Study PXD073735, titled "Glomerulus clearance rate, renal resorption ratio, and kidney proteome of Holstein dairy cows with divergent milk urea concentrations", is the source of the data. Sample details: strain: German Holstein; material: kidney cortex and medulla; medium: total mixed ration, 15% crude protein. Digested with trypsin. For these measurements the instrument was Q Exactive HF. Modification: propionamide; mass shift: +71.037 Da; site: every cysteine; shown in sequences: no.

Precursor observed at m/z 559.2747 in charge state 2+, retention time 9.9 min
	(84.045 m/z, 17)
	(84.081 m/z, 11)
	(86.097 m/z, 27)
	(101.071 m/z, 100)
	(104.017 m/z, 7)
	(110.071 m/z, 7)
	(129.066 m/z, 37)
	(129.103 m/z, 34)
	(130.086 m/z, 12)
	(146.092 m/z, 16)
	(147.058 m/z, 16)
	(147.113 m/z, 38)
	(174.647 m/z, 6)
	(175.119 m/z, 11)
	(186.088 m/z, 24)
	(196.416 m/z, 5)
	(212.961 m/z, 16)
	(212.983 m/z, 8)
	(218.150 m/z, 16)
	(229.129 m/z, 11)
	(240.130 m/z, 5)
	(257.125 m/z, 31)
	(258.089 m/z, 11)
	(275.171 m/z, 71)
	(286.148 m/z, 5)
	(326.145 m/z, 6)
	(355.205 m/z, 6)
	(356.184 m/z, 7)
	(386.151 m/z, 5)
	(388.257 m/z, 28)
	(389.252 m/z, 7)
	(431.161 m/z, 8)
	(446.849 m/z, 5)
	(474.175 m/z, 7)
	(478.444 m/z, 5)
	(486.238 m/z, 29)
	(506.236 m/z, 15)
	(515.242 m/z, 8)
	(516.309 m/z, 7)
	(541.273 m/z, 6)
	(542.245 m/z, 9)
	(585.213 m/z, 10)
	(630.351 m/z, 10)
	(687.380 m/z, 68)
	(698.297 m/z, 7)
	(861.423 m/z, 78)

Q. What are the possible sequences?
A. AGQCGNQIGAK
Certainty: 0.99

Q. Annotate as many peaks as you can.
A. 147.113 is y1 +K; 218.150 is y2 +A; 275.171 is y3 +G; 388.257 is y4 +I; 516.309 is y5 +Q; 630.351 is y6 +N; 687.380 is y7 +G; 861.423 is y8 +C; 129.066 is b2 +AG; 257.125 is b3 +Q; 129.103 is y1-H2O; 130.086 is y1-NH3; 515.242 is y10-NH3++; 585.213 is b6-NH3; 101.071 is a2; 229.129 is a3; 186.088 is int. GQ; 474.175 is int. QCGN; 84.045 is immonium Q-NH3; 84.081 is immonium K-NH3; 86.097 is immonium L/I

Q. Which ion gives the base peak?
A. The signal at m/z 101.071 is annotated a2: the first 2 residues (AG), charge 1+, minus CO.

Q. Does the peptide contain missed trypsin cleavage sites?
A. No, none.

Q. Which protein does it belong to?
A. Tubulin beta-4A chain (TUBB4A, Q3ZBU7), residues 9 to 19 (not unique: other genes encoding it, 6).

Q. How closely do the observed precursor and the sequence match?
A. By calculation the m/z is 559.2746, which means an error of +0.2 ppm.